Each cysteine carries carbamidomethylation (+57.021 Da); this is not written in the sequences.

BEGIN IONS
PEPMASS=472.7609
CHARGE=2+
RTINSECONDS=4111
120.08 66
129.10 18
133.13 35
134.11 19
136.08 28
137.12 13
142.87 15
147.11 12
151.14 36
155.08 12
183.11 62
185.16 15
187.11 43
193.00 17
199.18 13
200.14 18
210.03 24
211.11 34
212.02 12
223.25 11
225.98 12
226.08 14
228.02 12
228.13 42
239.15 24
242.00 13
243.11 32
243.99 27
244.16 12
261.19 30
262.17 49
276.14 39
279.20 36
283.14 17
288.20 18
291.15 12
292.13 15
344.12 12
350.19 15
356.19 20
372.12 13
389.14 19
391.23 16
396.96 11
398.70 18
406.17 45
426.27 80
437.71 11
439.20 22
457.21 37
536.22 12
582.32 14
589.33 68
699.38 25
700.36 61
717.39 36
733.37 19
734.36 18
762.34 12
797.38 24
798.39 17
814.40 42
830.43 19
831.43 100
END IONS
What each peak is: y1 +K(+4) (151.14) | y2 +Q (279.20) | y3 +F (426.27) | y4 +Y (589.33) | y5 +Q (717.39) | y6 +N (831.43) | b2 +LN (228.13) | b3 +Q (356.19) | y1-H2O (133.13) | y1-NH3 (134.11) | y2-H2O (261.19) | y2-NH3 (262.17) | y5-NH3 (700.36) | y6-NH3 (814.40) | b2-NH3 (211.11) | a2 (200.14) | NQ internal (243.11) | FQ internal (276.14) | QY internal (292.13) | NQY internal (406.17) | QYF internal (439.20) | Imm-F (120.08) | Imm-Y (136.08)
Best match: LNQYFQK(+4), probability 0.99
Chemical formula: C44H61[2H]4N11O12; Precursor mass error: +0.8 ppm; Intensity explained: 56%; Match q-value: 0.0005; Source protein: ATP-dependent RNA helicase A (DHX9, Q08211); Position in protein: 185-191; Taxon: Homo sapiens; Neutral mass: 943.507 Da; Order not shown by the fragments: none

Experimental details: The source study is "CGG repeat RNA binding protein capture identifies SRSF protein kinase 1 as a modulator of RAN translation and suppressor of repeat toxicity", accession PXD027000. Origin (species): Homo sapiens. Experimental condition: strain: HEK293T; material: cells; extract: FLAG pull-down of PP7-tagged RNA. Proteolysis: trypsin. Spectra from Orbitrap Fusion, fragmentation method HCD.